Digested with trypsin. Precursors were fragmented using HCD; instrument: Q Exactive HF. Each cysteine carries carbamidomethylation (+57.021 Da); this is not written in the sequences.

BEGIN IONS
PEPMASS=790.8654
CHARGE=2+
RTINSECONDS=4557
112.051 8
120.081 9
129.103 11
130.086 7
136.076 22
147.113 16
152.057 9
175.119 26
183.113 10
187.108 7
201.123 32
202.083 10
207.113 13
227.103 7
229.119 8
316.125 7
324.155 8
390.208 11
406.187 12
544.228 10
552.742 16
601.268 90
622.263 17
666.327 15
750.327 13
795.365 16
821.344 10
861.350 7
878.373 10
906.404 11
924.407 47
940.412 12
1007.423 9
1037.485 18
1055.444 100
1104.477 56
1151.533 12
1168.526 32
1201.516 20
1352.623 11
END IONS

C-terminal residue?
R (arginine).

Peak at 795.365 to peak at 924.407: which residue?
Subtraction gives 129.042, which matches the residue mass of glutamate (E) (129.043).

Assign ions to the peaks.
175.119 [y1 +R]; 390.208 [y3 +TN]; 666.327 [y5 +FE]; 795.365 [y6 +E]; 924.407 [y7 +E]; 1037.485 [y8 +I]; 1151.533 [y9 +N]; 1352.623 [y11 +SN]; 229.119 [b2 +EV]; 544.228 [b5 +SNN]; 906.404 [y7-18]; 201.123 [a2]; 316.125 [internal SNN]; 120.081 [Imm-F]

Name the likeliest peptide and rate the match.
EVSNNIEEFETNR
Match probability: 0.99
Another precursor seems to contribute: AYTGREFDDLPPEQQSEACR (3+), giving 406.187 [y3]; 622.263 [y5]; 940.412 [b8]; 1007.423 [y8]; 1055.444 [b9]; 1104.477 [y9]; 1168.526 [b10]